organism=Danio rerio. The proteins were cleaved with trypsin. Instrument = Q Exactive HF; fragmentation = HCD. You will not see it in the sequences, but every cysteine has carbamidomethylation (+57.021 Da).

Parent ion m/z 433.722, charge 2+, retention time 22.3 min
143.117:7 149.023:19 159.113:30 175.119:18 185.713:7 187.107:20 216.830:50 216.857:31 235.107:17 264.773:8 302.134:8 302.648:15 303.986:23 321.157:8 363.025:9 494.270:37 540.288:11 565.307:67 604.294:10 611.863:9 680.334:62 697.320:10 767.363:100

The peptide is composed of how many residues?
Number of residues: 8.

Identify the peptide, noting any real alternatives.
VSDAGVYR [0.99]

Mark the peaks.
m/z 159.113: a2
m/z 175.119: y1
m/z 187.107: b2
m/z 302.134: b3
m/z 321.157: y2-NH3
m/z 494.270: y4
m/z 565.307: y5
m/z 680.334: y6
m/z 767.363: y7